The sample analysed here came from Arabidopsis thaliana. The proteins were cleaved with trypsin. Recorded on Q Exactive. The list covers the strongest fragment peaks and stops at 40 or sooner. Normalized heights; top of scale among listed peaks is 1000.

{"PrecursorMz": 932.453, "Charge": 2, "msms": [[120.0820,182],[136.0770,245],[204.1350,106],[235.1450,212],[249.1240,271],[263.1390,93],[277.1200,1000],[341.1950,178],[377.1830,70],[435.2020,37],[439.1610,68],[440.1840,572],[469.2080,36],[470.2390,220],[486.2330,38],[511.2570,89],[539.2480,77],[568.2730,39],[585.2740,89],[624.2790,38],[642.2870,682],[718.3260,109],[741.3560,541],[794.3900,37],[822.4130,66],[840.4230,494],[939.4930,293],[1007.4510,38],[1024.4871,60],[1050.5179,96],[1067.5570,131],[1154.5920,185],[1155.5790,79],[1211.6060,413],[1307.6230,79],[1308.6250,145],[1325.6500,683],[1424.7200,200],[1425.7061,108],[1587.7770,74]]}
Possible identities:
1. FEYVNGSQVVVGDEHGK 99%
Modified residues: none
Chemical formula: C82H122N22O28
Theoretical neutral mass: 1862.8799 Da
Measured neutral mass: 1862.891 Da
Order taken from the database: F1-E2, G12-D13, G16-K17
Interpreted peaks: 120.0820 is Imm-F; 136.0770 is Imm-Y; 204.1350 is y2+; 235.1450 is internal-YV-CO; 249.1240 is a2+; 263.1390 is internal-YV; 277.1200 is b2+; 341.1950 is y3+; 377.1830 is internal-YVN; 439.1610 is internal-GDEH; 440.1840 is b3+; 470.2390 is y4+; 511.2570 is a4+; 539.2480 is b4+; 624.2790 is y6-H2O+; 642.2870 is y6+; 741.3560 is y7+; 794.3900 is y15++; 822.4130 is y8-H2O+; 840.4230 is y8+; 939.4930 is y9+; 1007.4510 is b9-NH3+; 1024.4871 is b9+; 1050.5179 is y10-NH3+; 1067.5570 is y10+; 1154.5920 is y11+; 1211.6060 is y12+; 1308.6250 is y13-NH3+; 1325.6500 is y13+; 1424.7200 is y14+; 1587.7770 is y15+